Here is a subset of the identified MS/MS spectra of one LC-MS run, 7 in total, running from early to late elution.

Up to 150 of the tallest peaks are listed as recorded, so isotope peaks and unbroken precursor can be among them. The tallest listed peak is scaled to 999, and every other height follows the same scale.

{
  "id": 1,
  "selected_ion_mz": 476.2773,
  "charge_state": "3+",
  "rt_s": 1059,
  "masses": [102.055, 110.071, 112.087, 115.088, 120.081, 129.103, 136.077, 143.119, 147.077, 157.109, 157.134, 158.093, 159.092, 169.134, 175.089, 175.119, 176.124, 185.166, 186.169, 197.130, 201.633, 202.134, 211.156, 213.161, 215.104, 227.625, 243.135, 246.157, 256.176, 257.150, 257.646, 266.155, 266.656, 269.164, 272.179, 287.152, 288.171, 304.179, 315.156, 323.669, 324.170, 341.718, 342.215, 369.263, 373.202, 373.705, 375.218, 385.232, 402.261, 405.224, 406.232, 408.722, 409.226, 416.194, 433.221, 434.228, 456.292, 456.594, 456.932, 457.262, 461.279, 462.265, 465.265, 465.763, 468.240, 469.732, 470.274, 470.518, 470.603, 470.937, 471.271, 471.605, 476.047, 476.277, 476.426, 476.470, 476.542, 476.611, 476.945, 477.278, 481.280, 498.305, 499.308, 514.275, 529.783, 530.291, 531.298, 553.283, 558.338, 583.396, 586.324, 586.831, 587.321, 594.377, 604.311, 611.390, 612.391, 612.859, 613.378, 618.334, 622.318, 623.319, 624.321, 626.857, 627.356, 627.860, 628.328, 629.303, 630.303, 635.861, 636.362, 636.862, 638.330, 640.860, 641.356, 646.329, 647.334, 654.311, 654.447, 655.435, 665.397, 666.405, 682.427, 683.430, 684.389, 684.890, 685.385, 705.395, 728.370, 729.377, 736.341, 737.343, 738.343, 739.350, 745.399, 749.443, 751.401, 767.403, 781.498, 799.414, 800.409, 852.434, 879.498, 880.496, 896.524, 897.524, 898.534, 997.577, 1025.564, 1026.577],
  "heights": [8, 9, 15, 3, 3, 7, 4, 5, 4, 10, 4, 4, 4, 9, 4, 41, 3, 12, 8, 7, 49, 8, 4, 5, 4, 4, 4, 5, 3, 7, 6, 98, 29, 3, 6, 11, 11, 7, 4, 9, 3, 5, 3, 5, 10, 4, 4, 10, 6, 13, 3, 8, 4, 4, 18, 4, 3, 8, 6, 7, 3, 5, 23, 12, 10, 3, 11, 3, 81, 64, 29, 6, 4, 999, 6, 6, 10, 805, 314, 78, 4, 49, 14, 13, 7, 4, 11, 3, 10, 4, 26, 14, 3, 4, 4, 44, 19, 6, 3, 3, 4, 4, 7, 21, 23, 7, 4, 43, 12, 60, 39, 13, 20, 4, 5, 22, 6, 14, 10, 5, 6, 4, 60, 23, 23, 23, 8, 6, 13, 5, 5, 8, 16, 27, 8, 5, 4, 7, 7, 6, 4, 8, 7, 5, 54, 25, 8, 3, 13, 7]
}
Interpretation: RVLELAVDEARR, confident
Explained intensity: 57%
Peak annotations: 476.28 -> precursor+++; 266.16 -> y4++; 470.60 -> precursor-NH3+++; 470.94 -> precursor-NH3+++ 13C; 635.86 -> y11++; 682.43 -> b6; 896.52 -> b8; 201.63 -> y3++; 498.31 -> b4; 611.39 -> b5; 629.30 -> y5-NH3; 175.12 -> y1; 636.36 -> y11++ 13C; 266.66 -> y4++ 13C; 471.27 -> precursor-NH3+++ 13C2; 586.32 -> y10++; 897.52 -> b8 13C; 683.43 -> b6 13C; 465.27 -> y8++; 627.36 -> b11++ 13C; 646.33 -> y5; 626.86 -> b11++; 612.39 -> b5 13C; 112.09 -> immonium R-NH3; 586.83 -> y10++ 13C; 499.31 -> b4 13C; 728.37 -> y6-NH3; 514.28 -> y4-NH3; 1025.56 -> b9; 636.86 -> y11++ 13C2; 185.17 -> VL-CO internal; 630.30 -> y5-NH3 13C; 465.76 -> y8++ 13C; 470.27 -> precursor-H2O+++; 531.30 -> y4; 373.20 -> y6++; 157.11 -> y1-H2O; 385.23 -> y3-NH3; 323.67 -> y5++; 745.40 -> y6; 408.72 -> y7++; 898.53 -> b8 13C2; 202.13 -> y3++ 13C; 102.06 -> immonium E; 257.15 -> y4-H2O++; 627.86 -> b11++ 13C2; 529.78 -> y9++; 781.50 -> b7; 879.50 -> b8-NH3; 799.41 -> y7-NH3; 665.40 -> b6-NH3; 402.26 -> y3; 647.33 -> y5 13C; 471.61 -> precursor-NH3+++ 13C3; 880.50 -> b8-NH3 13C; 341.72 -> b6++; 729.38 -> y6-NH3 13C; 369.26 -> b3; 213.16 -> VL internal; 481.28 -> b4-NH3; 373.71 -> y6++ 13C; 583.40 -> a5; 409.23 -> y7++ 13C; 666.41 -> b6-NH3 13C; 243.14 -> LE internal; 215.10 -> VD internal; 158.09 -> y1-NH3; 315.16 -> y5-NH3++; 120.08 -> b2-NH3++; 324.17 -> y5++ 13C; 997.58 -> a9; 256.18 -> b2; 176.12 -> y1 13C

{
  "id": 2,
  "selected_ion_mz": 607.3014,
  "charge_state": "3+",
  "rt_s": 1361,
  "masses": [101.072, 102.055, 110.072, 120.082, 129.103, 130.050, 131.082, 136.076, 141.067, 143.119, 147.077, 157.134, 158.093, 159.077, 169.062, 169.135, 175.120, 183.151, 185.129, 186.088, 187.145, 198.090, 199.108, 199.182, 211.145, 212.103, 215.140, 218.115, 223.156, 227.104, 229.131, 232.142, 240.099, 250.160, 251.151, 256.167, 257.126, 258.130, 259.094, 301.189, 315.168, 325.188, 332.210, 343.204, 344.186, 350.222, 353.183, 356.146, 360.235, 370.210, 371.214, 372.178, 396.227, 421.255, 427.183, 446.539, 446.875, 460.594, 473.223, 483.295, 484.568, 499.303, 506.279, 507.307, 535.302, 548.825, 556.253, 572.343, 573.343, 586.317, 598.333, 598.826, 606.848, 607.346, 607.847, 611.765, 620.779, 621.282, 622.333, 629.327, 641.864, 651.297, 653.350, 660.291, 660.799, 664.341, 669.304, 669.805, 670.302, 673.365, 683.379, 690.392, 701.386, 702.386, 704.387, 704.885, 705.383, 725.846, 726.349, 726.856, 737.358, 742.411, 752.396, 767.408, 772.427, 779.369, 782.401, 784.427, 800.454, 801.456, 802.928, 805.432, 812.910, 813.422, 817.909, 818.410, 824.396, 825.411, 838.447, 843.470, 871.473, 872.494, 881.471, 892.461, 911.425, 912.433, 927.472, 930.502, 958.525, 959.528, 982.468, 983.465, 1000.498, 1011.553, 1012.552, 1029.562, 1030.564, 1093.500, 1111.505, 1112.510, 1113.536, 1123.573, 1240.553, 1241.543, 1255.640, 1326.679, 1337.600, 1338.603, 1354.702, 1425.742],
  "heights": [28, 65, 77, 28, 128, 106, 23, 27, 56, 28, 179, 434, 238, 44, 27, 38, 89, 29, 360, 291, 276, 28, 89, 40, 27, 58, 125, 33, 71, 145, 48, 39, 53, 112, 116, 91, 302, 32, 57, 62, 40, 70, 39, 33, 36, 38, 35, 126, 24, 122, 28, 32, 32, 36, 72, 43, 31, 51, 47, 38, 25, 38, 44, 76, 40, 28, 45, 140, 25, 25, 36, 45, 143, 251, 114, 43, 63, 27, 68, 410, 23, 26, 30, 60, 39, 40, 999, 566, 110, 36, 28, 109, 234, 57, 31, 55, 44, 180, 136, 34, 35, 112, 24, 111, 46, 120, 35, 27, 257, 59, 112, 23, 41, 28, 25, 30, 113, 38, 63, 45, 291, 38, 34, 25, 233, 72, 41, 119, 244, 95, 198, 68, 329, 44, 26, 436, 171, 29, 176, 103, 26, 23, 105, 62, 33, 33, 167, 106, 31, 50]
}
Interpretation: NAALLPEEASSDDFKGR, confident
Explained intensity: 38%
Peak annotations: 669.30 -> y12++; 669.81 -> y12++ 13C; 257.13 -> b3; 186.09 -> b2; 158.09 -> a2; 911.43 -> y8; 982.47 -> y9; 725.85 -> y13++; 1111.51 -> y10; 1337.60 -> y12; 726.35 -> y13++ 13C; 356.15 -> PEE internal; 370.21 -> b4; 824.40 -> y7; 670.30 -> y12++ 13C2; 1338.60 -> y12 13C; 1240.55 -> y11; 1112.51 -> y10 13C; 175.12 -> y1; 507.31 -> y4; 427.18 -> PEEA internal; 912.43 -> y8 13C; 622.33 -> y5; 983.47 -> y9 13C; 102.06 -> immonium E; 620.78 -> y11++; 240.10 -> b3-NH3; 229.13 -> a3; 556.25 -> y10++; 232.14 -> y2; 483.30 -> b5; 353.18 -> b4-NH3; 737.36 -> y6; 726.86 -> y13++ 13C2; 258.13 -> b3 13C; 818.41 -> y15++ 13C; 1093.50 -> y10-H2O; 120.08 -> immonium F; 371.21 -> b4 13C; 621.28 -> y11++ 13C; 169.06 -> b2-NH3; 817.91 -> y15++; 360.24 -> y3
Likely also present: AIASAVEGTLGPK [z=2] - 185.13 -> b2; 256.17 -> b3; 301.19 -> y3; 572.34 -> y6; 701.39 -> y7; 800.45 -> y8; 958.53 -> y10; 1029.56 -> y11

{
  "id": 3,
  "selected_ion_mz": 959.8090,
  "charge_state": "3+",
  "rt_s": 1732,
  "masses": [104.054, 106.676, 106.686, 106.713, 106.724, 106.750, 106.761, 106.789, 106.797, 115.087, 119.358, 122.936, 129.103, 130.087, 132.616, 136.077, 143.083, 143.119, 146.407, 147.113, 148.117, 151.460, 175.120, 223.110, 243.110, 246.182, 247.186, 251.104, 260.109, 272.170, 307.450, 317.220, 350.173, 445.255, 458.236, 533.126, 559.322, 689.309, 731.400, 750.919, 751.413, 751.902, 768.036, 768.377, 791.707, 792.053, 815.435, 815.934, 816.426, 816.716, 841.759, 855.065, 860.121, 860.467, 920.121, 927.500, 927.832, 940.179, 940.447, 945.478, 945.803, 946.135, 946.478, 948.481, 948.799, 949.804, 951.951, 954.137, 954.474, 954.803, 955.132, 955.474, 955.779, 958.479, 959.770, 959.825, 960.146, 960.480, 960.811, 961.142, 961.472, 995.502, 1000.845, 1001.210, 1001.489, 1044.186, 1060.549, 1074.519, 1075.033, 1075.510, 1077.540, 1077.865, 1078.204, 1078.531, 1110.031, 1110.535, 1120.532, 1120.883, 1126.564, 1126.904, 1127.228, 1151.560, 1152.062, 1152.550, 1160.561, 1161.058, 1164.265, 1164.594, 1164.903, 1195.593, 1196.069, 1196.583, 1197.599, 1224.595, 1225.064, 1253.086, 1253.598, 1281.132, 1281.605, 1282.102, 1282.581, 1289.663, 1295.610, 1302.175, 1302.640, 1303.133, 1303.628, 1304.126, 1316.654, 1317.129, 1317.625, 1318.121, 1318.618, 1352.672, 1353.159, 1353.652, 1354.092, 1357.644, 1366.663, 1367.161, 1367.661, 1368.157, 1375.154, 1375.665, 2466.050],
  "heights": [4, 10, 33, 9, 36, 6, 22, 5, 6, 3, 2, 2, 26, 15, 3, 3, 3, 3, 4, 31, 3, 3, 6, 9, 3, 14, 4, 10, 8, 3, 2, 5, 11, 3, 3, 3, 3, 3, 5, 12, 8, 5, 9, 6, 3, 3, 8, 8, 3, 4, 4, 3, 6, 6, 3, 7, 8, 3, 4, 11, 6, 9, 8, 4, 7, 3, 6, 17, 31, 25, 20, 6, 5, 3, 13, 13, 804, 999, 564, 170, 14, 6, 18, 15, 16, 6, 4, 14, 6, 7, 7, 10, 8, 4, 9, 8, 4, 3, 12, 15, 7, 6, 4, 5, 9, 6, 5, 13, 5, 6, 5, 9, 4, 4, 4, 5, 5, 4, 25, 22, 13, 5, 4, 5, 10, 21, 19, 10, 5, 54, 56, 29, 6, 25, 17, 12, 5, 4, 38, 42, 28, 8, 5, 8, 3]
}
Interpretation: MQAEMMRLQEELGNRTVEATAGGGAVK, fairly confident
Explained intensity: 7%
Peak annotations: 147.11 -> y1; 954.47 -> precursor-NH3+++ 13C; 129.10 -> y1-H2O; 954.80 -> precursor-NH3+++ 13C2; 955.13 -> precursor-NH3+++ 13C3; 954.14 -> precursor-NH3+++; 130.09 -> y1-NH3; 246.18 -> y2; 750.92 -> y16++; 260.11 -> b2; 751.41 -> y16++ 13C; 815.44 -> y17++; 815.93 -> y17++ 13C; 860.47 -> y10; 1151.56 -> b20-NH3++; 1195.59 -> b21++; 731.40 -> y9; 317.22 -> y3; 1357.64 -> b26-NH3++; 104.05 -> immonium M; 247.19 -> y2 13C; 1060.55 -> y12; 1152.06 -> b20-NH3++ 13C; 689.31 -> b11++; 559.32 -> y7; 148.12 -> y1 13C

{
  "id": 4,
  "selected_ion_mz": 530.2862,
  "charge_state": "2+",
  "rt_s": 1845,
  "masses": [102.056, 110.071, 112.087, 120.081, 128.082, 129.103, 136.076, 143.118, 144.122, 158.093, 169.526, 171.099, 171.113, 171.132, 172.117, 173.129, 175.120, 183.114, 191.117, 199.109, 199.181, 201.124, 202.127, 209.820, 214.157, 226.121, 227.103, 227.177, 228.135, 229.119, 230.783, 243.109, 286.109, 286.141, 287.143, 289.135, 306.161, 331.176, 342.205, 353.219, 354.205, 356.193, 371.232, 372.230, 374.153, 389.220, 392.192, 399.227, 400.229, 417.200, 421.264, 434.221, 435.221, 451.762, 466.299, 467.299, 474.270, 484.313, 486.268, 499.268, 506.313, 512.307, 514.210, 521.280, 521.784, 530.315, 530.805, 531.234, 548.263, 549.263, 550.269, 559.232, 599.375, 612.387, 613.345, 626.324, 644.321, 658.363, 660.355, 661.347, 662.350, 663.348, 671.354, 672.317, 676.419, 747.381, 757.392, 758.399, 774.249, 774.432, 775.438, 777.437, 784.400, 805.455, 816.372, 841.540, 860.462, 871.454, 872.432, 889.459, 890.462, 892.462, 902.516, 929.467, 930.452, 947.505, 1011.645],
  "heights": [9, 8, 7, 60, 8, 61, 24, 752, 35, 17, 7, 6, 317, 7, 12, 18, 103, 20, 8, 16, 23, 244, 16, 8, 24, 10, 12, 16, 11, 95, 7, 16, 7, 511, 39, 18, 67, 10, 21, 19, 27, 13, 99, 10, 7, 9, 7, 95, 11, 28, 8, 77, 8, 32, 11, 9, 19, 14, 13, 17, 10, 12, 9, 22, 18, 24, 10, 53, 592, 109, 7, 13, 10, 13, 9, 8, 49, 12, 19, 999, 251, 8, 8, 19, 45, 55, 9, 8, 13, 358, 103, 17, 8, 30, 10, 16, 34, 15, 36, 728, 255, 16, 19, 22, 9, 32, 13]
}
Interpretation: GLDILNQMR, confident
Explained intensity: 85%
Peak annotations: 661.35 -> y5; 143.12 -> a2; 889.46 -> y7; 548.26 -> y4; 286.14 -> b3; 774.43 -> y6; 171.11 -> b2; 890.46 -> y7 13C; 662.35 -> y5 13C; 201.12 -> LD-CO internal; 549.26 -> y4 13C; 775.44 -> y6 13C; 175.12 -> y1; 371.23 -> a4; 399.23 -> b4; 229.12 -> LD internal; 434.22 -> y3; 306.16 -> y2; 644.32 -> y5-NH3; 287.14 -> b3 13C; 872.43 -> y7-NH3; 144.12 -> a2 13C; 199.18 -> IL-CO internal; 521.28 -> precursor-H2O++; 342.21 -> LDI internal; 521.78 -> precursor-H2O++ 13C; 289.14 -> y2-NH3; 158.09 -> y1-NH3; 227.18 -> IL internal; 243.11 -> NQ internal; 202.13 -> LD-CO internal 13C; 871.45 -> y7-H2O; 484.31 -> a5; 356.19 -> LNQ internal; 172.12 -> b2 13C; 512.31 -> b5; 400.23 -> b4 13C; 228.14 -> LN internal; 331.18 -> y5++; 435.22 -> y3 13C; 663.35 -> y5 13C2; 112.09 -> immonium R-NH3; 374.15 -> NQM internal; 550.27 -> y4 13C2

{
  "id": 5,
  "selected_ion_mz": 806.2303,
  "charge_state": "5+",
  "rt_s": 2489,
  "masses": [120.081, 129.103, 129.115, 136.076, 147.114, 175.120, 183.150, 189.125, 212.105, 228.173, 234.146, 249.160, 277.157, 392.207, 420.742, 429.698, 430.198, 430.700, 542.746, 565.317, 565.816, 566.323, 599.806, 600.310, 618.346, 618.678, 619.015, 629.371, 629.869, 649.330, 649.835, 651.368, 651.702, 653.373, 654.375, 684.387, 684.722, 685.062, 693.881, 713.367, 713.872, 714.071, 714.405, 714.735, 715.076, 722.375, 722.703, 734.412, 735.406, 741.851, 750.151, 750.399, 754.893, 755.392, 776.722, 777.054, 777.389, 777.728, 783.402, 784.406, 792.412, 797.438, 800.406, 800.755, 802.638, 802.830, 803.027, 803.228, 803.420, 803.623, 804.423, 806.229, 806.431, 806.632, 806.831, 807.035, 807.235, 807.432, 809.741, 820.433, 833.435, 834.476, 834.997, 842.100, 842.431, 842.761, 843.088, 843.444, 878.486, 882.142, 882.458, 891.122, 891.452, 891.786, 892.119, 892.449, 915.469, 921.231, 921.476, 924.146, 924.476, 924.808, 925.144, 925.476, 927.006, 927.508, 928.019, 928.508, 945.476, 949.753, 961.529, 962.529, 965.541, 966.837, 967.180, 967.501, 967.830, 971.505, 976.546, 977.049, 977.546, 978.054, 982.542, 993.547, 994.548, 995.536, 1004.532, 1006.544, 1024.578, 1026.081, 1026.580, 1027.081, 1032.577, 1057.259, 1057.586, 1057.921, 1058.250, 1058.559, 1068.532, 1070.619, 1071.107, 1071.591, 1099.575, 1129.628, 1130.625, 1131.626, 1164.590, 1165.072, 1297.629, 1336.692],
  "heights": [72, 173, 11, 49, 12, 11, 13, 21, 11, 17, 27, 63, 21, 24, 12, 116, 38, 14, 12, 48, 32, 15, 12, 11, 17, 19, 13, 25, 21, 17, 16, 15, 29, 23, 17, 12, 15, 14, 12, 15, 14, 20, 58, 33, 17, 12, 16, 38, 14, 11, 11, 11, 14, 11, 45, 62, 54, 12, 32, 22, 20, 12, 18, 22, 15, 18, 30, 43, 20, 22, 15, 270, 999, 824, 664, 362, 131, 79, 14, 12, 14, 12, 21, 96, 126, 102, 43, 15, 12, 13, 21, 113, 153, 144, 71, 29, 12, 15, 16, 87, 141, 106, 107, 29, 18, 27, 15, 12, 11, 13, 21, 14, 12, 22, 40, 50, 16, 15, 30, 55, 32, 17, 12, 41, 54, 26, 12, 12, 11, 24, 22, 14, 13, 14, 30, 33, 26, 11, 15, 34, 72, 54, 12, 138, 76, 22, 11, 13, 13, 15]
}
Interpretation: RDWERDPEAVLDRVEQLGYPVFVKPANLGSSVGISK, fairly confident
Explained intensity: 69%
Peak annotations: 806.43 -> precursor^5 13C; 806.63 -> precursor^5 13C2; 806.83 -> precursor^5 13C3; 806.23 -> precursor^5; 129.10 -> y1-H2O; 891.45 -> b22+++ 13C; 891.79 -> b22+++ 13C2; 924.48 -> b23+++ 13C; 1129.63 -> y12; 842.43 -> b21+++ 13C; 429.70 -> b6++; 891.12 -> b22+++; 925.14 -> b23+++ 13C3; 924.81 -> b23+++ 13C2; 842.76 -> b21+++ 13C2; 842.10 -> b21+++; 924.15 -> b23+++; 1130.63 -> y12 13C; 120.08 -> immonium F; 892.12 -> b22+++ 13C3; 777.05 -> b19+++ 13C; 777.39 -> b19+++ 13C2; 136.08 -> immonium Y; 565.32 -> y12++; 776.72 -> b19+++; 803.23 -> precursor-NH3^5 13C2; 843.09 -> b21+++ 13C3; 967.18 -> b24+++ 13C; 430.20 -> b6++ 13C; 734.41 -> y8; 1057.92 -> y30+++ 13C2; 565.82 -> y12++ 13C; 803.03 -> precursor-NH3^5 13C; 1057.59 -> y30+++ 13C; 234.15 -> y2; 1058.25 -> y30+++ 13C3; 629.37 -> y13++; 1131.63 -> y12 13C2; 966.84 -> b24+++; 961.53 -> y10; 629.87 -> y13++ 13C; 802.83 -> precursor-NH3^5; 802.64 -> precursor-H2O^5; 566.32 -> y12++ 13C2; 430.70 -> b6++ 13C2; 962.53 -> y10 13C; 1057.26 -> y30+++; 1032.58 -> y11; 722.38 -> b18+++; 147.11 -> y1; 777.73 -> b19+++ 13C3; 542.75 -> b8++; 741.85 -> b12++; 1164.59 -> b19++; 129.12 -> a1

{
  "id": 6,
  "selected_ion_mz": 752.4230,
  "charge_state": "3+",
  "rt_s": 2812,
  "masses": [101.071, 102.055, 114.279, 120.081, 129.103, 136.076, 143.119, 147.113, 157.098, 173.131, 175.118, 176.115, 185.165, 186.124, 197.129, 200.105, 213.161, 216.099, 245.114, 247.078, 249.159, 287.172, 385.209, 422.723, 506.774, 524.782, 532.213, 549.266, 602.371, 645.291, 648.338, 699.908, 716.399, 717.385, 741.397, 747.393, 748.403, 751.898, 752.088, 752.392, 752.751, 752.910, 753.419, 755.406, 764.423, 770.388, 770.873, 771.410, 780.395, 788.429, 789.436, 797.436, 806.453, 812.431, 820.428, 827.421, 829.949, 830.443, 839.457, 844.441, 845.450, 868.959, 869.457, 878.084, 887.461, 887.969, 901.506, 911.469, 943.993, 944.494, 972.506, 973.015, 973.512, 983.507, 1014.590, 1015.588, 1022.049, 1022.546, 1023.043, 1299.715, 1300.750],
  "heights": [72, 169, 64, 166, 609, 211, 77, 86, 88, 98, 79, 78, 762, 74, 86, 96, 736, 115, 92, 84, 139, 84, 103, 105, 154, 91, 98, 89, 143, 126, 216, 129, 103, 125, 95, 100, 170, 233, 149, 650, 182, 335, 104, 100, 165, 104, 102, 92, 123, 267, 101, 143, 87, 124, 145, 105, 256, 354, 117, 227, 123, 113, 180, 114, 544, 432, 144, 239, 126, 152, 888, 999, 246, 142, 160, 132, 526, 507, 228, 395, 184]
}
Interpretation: VLVGIDMEVGEVLLADRLGEK, fairly confident
Explained intensity: 59%
Peak annotations: 973.02 -> y18++ 13C; 972.51 -> y18++; 185.17 -> a2; 213.16 -> b2; 129.10 -> y1-H2O; 887.46 -> y16++; 1022.05 -> y19++; 1022.55 -> y19++ 13C; 887.97 -> y16++ 13C; 1299.72 -> y12; 830.44 -> y15++ 13C; 788.43 -> y7; 829.95 -> y15++; 973.51 -> y18++ 13C2; 1023.04 -> y19++ 13C2; 102.06 -> immonium E; 764.42 -> y14++; 1014.59 -> y9; 944.49 -> y17++ 13C; 901.51 -> y8; 602.37 -> y5; 1015.59 -> y9 13C; 699.91 -> y13++; 943.99 -> y17++; 717.39 -> y6; 385.21 -> VGID internal; 789.44 -> y7 13C; 755.41 -> y14-H2O++; 771.41 -> y7-NH3; 157.10 -> VG internal; 147.11 -> y1; 247.08 -> DM internal

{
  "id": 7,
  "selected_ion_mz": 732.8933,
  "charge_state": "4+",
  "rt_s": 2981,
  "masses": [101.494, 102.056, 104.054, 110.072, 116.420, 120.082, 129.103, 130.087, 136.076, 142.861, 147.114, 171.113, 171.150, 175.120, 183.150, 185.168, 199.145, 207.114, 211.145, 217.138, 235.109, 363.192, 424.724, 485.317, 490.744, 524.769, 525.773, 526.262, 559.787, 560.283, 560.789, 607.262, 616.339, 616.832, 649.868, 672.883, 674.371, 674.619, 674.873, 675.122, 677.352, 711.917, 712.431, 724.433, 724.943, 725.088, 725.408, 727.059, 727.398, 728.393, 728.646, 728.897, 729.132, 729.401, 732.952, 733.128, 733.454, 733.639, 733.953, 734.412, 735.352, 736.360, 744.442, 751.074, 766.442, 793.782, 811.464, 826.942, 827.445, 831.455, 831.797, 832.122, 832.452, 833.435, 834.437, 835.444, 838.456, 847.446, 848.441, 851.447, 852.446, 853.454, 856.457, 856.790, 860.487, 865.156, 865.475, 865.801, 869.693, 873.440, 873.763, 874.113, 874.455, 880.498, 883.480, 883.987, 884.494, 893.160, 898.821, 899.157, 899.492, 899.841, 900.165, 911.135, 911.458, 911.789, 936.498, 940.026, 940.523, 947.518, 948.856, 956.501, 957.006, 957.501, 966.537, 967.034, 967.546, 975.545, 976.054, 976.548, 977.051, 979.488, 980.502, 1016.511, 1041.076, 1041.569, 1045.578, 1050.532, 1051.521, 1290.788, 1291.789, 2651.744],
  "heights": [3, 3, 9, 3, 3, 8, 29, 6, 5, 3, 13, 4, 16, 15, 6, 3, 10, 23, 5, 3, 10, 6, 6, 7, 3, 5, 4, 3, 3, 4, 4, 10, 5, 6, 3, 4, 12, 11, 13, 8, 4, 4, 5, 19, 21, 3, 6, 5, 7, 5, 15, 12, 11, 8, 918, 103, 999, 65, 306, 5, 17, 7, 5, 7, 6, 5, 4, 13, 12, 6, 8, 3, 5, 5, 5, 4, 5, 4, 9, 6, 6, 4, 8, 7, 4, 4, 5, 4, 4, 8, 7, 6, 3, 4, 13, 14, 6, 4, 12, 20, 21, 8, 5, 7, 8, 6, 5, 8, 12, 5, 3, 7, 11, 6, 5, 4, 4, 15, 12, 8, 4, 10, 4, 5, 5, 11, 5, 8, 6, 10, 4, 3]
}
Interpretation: SFTTNKYLLERGLELLAMLKEDSEK, confident
Explained intensity: 14%
Peak annotations: 129.10 -> y1-H2O; 207.11 -> a2; 899.49 -> y23+++ 13C2; 899.16 -> y23+++ 13C; 735.35 -> y6; 728.65 -> precursor-NH3++++; 975.55 -> b17++; 883.99 -> b15++ 13C; 147.11 -> y1; 826.94 -> b14++; 883.48 -> b15++; 674.87 -> y23++++ 13C2; 674.37 -> y23++++; 827.45 -> b14++ 13C; 728.90 -> precursor-NH3++++ 13C; 898.82 -> y23+++; 976.05 -> b17++ 13C; 940.52 -> b16++ 13C; 674.62 -> y23++++ 13C; 1041.57 -> b18++ 13C; 607.26 -> y5; 979.49 -> y8; 235.11 -> b2; 104.05 -> immonium M; 848.44 -> y7; 1050.53 -> y9; 940.03 -> b16++; 120.08 -> immonium F; 976.55 -> b17++ 13C2; 675.12 -> y23++++ 13C3; 736.36 -> y6 13C; 831.46 -> y21+++; 424.72 -> y7++; 130.09 -> y1-NH3; 363.19 -> y3; 884.49 -> b15++ 13C2; 1041.08 -> b18++; 966.54 -> b17-H2O++; 136.08 -> immonium Y; 977.05 -> b17++ 13C3; 967.03 -> b17-H2O++ 13C; 102.06 -> immonium E

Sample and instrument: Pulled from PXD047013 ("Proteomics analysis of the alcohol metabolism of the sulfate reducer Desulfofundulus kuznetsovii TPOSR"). The biological source of the sample is Desulfofundulus sp. TPOSR. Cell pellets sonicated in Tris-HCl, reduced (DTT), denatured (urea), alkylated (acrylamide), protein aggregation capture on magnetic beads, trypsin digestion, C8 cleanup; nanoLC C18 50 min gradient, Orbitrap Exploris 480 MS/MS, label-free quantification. The digestion used trypsin. Instrument: Orbitrap Exploris 480 (fragmentation by HCD).